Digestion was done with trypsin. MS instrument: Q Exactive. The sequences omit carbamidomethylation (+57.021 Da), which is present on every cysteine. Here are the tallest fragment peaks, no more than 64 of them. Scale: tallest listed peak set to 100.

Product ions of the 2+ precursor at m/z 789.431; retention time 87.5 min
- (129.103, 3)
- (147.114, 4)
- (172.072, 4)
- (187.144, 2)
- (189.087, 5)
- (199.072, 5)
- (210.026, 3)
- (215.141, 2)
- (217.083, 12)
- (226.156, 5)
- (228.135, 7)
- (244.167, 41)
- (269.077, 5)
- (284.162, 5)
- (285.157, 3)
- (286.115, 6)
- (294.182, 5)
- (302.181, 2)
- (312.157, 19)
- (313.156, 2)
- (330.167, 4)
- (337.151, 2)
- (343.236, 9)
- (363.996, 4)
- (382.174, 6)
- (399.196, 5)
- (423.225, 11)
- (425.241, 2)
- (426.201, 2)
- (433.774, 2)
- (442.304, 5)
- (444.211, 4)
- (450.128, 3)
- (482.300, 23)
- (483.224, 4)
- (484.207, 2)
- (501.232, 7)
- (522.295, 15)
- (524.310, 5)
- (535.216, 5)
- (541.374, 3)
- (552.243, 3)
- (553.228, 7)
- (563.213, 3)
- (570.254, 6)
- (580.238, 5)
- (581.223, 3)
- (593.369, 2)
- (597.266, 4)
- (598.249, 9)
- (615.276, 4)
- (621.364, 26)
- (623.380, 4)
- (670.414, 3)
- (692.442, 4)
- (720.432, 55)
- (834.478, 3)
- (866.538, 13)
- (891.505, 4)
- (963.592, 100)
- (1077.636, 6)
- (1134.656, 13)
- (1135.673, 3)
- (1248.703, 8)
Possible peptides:
#1 DTLNGNPPVEVVVPK [99%]
Formula: C70H116N18O23
Calculated monoisotopic mass: 1576.8461 Da
Backbone bonds with an ion: 12 of 14
Residues whose order the peaks leave open: D1-T2, P8-V9
Assignments: 147.114: y1 +K | 244.167: y2 +P | 343.236: y3 +V | 442.304: y4 +V | 541.374: y5 +V | 670.414: y6 +E | 866.538: y8 +PV | 433.774: y8(2+) | 963.592: y9 +P | 482.300: y9(2+) | 1077.636: y10 +N | 1134.656: y11 +G | 1248.703: y12 +N | 217.083: b2 +DT | 330.167: b3 +L | 444.211: b4 +N | 501.232: b5 +G | 615.276: b6 +N | 129.103: y1-H2O | 226.156: y2-H2O | 199.072: b2-H2O | 312.157: b3-H2O | 426.201: b4-H2O | 483.224: b5-H2O | 484.207: b5-NH3 | 597.266: b6-H2O | 598.249: b6-NH3 | 189.087: a2 | 172.072: internal NG | 187.144: internal TL-CO | 215.141: internal TL | 228.135: internal LN | 285.157: internal LNG | 286.115: internal NGN | 294.182: internal PPV | 423.225: internal PPVE | 425.241: internal PVEV | 522.295: internal PPVEV | 524.310: internal PVEVV | 621.364: internal PPVEVV | 623.380: internal PVEVVV